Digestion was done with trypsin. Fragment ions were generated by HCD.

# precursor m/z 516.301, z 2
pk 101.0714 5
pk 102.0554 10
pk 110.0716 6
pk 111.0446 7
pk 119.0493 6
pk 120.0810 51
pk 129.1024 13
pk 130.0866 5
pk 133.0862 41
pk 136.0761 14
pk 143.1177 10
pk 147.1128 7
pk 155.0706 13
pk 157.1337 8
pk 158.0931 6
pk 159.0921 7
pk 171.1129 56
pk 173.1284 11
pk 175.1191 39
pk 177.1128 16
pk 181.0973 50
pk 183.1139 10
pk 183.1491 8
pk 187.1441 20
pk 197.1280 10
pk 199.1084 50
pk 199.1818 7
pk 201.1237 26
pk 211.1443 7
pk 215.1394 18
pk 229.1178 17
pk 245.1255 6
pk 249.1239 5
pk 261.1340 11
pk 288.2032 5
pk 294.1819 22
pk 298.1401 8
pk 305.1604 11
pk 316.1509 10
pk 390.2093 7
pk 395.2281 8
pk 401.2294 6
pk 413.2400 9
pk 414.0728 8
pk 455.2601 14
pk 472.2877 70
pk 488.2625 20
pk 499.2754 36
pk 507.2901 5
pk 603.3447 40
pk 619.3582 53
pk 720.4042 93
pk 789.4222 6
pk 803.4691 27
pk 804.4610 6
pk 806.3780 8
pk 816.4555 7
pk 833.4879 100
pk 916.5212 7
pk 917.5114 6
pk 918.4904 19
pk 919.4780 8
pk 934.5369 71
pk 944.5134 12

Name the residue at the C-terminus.
R, arginine.

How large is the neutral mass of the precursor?
Applying (m/z − 1.00728) × 2 yields 1030.587 Da.

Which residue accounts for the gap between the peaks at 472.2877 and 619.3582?
Observed difference: 147.0705. Matching residue: phenylalanine (F). Residue mass: 147.0684.

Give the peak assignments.
m/z 175.1191: y1 +R
m/z 472.2877: y4 +PIS
m/z 619.3582: y5 +F
m/z 720.4042: y6 +T
m/z 833.4879: y7 +L
m/z 934.5369: y8 +T
m/z 199.1084: b2 +PT
m/z 413.2400: b4 +LT
m/z 158.0931: y1-NH3
m/z 245.1255: y2-NH3
m/z 455.2601: y4-NH3
m/z 816.4555: y7-NH3
m/z 916.5212: y8-H2O
m/z 917.5114: y8-NH3
m/z 181.0973: b2-H2O
m/z 294.1819: b3-H2O
m/z 395.2281: b4-H2O
m/z 171.1129: a2
m/z 507.2901: precursor-H2O^2
m/z 173.1284: internal-IS-CO
m/z 183.1139: internal-IS-H2O
m/z 183.1491: internal-PI-CO
m/z 187.1441: internal-TL-CO
m/z 197.1280: internal-TL-H2O
m/z 201.1237: internal-IS
m/z 211.1443: internal-PI
m/z 215.1394: internal-TL
m/z 249.1239: internal-TF
m/z 120.0810: F immonium

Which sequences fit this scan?
PTLTFPISR
Estimated probability: 0.90

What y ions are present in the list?
y1, y4, y5, y6, y7 and y8.

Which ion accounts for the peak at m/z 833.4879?
m/z 833.4879 is labelled y7, which refers to the last 7 residues (LTFPISR), charge 1+.

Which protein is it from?
Phosphorylase b kinase regulatory subunit alpha, liver isoform (PHKA2, P46019), residues 560 to 568.